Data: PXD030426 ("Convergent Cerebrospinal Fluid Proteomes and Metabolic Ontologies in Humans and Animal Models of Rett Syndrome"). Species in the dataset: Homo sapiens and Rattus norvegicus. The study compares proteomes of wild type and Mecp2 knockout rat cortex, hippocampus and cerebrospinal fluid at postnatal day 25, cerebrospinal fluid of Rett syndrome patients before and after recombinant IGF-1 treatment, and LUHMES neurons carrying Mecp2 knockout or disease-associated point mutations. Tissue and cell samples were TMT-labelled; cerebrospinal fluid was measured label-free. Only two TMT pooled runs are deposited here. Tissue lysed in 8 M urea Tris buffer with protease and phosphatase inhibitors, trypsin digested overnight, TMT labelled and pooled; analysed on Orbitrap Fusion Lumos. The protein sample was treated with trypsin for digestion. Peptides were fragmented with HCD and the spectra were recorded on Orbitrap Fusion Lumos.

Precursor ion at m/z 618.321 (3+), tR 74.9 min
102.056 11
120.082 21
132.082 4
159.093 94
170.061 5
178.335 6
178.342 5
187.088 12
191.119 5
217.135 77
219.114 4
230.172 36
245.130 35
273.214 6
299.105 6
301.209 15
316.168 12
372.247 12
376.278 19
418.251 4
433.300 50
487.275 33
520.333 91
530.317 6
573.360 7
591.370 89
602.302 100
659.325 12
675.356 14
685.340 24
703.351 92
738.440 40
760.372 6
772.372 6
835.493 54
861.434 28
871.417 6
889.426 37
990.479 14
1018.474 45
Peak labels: 102.056 is imm E, 120.082 is imm F, 159.093 is imm W, 191.119 is FA-CO internal, 217.135 is PF-CO internal, 219.114 is FA internal, 230.172 is whole tag, 245.130 is PF internal, 273.214 is a1, 301.209 is b1, 316.168 is PFA internal, 372.247 is b2, 376.278 is y1, 418.251 is y6^2, 433.300 is y2, 487.275 is b3, 520.333 is y3, 573.360 is y4-H2O, 591.370 is y4, 602.302 is b4, 675.356 is a5, 685.340 is b5-H2O, 703.351 is b5, 738.440 is y5, 835.493 is y6, 861.434 is a6, 871.417 is b6-H2O, 889.426 is b6, 990.479 is a7, 1018.474 is b7
Proposed peptide: [+229.1629]-AADDTWEPFASGK[+229.1629]
How sure: confident, 99%
Monoisotopic mass: 1851.9409 Da; Share of listed intensity explained: 94%; Bond coverage: 12 of 12; Taxon: Homo sapiens